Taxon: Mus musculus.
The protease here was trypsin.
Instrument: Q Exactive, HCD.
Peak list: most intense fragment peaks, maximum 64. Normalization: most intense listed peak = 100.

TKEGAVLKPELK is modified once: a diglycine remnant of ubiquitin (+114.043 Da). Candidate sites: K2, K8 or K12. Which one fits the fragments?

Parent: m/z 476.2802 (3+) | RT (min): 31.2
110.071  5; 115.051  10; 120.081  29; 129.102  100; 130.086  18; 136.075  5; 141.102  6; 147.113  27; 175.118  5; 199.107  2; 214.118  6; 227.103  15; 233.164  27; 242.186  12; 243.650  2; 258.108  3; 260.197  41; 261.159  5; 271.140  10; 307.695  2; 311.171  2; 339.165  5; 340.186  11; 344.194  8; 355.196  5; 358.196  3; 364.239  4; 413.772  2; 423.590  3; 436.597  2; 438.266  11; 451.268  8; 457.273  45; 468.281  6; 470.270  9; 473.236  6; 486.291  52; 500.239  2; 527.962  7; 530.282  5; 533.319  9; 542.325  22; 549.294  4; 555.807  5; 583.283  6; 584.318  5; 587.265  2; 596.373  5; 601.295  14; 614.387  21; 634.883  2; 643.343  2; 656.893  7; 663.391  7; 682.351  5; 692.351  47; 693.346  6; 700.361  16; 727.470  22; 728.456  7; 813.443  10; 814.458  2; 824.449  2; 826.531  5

K2, not K8, is consistent with y10²⁺ at 542.325, y5 at 614.387 and y6 at 727.470. y1 at 147.113, y2 at 260.197 and y4 at 486.291 can be explained by K2 but not by K12. Localized to K2: TK(gg)EGAVLKPELK.

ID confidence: near certain
Fragment assignments: 129.10 is y1-H2O, 130.09 is y1-NH3, 147.11 is y1, 199.11 is internal PE-CO, 227.10 is internal PE, 242.19 is y2-H2O, 243.65 is y4²⁺, 258.11 is internal EGA, 260.20 is y2, 307.70 is y5²⁺, 340.19 is internal PEL, 344.19 is b2, 355.20 is internal KPE, 364.24 is y6²⁺, 413.77 is y7²⁺, 468.28 is y4-H2O, 470.27 is prec-H2O³⁺, 473.24 is b3, 486.29 is y4, 533.32 is y10-H2O²⁺, 542.33 is y10²⁺, 583.28 is b5-H2O, 584.32 is b10²⁺, 596.37 is y5-H2O, 601.30 is b5, 614.39 is y5, 663.39 is y11²⁺, 682.35 is b6-H2O, 700.36 is b6, 727.47 is y6, 813.44 is b7, 826.53 is y7